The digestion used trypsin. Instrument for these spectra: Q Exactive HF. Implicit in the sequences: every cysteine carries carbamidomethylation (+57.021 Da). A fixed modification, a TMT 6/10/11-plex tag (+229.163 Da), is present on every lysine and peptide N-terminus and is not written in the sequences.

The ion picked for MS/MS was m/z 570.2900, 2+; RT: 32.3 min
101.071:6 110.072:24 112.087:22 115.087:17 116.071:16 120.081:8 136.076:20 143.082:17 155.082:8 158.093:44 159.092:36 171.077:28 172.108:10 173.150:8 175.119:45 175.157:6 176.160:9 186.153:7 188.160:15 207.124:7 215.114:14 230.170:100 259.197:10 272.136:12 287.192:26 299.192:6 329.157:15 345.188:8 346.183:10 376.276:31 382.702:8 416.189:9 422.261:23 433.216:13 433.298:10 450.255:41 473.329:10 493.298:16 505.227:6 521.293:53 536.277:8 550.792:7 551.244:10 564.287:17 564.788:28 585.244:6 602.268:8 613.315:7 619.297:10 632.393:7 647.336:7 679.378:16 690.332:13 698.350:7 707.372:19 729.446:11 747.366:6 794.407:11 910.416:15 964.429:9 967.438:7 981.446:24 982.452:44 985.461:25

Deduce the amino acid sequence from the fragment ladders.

Neutral precursor mass: 1138.565 Da, from m/z 570.2900 at charge 2+.

For the y series, read from the C-terminus and start from water plus a proton (19.018):
y1 175.119: +156.101 = R
y(n) 346.183: +171.064 = possibly G + N (order not shown)
y(n) 433.216: +87.033 = S
y(n) 619.297: +186.081 = W
y(n) 690.332: +71.035 = A
Beyond the last y ion, up to the whole peptide (MH+): 449.24 = possibly G + Y, after taking off the terminal +229.16 (order not shown)

For the b series, read from the N-terminus and start from a proton (1.007):
b1 287.192: +286.185 = G with the terminal +229.16
b2 450.255: +163.063 = Y
b3 521.293: +71.038 = A
b4 707.372: +186.079 = W
b5 794.407: +87.035 = S

These singly charged ions give only part of the sequence: GYAWS<171.064>R.

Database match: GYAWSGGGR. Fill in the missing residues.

Gap 171.064 -> GGG (171.064)
Total: 1138.572 Da calculated, 1138.565 Da from the precursor.

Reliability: very likely, 90%
Labelled peaks: R-17 immonium = 112.09; Y immonium = 136.08; y1-17 = 158.09; W immonium = 159.09; y1 = 175.12; y2-17 = 215.11; tag ion = 230.17; a1 = 259.20; y3-17 = 272.14; b1 = 287.19; y4-17 = 329.16; y4 = 346.18; y5-17 = 416.19; a2 = 422.26; y5 = 433.22; b2 = 450.26; a3 = 493.30; b3 = 521.29; y6-17 = 602.27; y6 = 619.30; a4 = 679.38; y7 = 690.33; b4 = 707.37; b5 = 794.41